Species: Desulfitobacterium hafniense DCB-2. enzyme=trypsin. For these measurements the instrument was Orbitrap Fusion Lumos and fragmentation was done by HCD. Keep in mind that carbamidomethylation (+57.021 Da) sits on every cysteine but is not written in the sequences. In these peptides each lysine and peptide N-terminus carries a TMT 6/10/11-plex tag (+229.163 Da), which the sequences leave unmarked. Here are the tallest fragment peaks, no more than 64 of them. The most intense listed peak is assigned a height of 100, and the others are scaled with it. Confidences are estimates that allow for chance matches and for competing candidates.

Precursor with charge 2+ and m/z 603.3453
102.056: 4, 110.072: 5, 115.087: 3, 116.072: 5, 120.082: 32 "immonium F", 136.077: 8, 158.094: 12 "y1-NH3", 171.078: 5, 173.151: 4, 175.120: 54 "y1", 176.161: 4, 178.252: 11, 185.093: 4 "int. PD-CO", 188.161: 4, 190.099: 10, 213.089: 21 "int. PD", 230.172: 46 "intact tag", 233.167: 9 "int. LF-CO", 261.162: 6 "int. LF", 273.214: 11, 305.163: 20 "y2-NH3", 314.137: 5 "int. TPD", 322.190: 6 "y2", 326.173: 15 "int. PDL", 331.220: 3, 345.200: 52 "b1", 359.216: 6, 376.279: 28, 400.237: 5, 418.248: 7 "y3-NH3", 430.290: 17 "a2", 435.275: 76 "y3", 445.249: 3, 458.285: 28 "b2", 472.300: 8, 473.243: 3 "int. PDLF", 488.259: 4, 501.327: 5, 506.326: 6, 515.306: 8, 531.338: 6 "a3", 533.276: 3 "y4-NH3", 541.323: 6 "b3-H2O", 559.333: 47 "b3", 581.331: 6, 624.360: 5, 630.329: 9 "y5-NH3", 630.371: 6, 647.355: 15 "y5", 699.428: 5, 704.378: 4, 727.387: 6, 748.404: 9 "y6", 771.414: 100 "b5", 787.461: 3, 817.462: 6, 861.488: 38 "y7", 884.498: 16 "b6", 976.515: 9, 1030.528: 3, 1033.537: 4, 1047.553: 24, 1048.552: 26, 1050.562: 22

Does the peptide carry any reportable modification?
Modifications to report: none.

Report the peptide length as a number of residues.
Length: 8 residues.

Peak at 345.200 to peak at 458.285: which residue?
The two peaks differ by 113.085; this matches leucine or isoleucine (L/I), residue mass 113.084.

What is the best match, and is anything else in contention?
{"DITPDLFR": "99%"}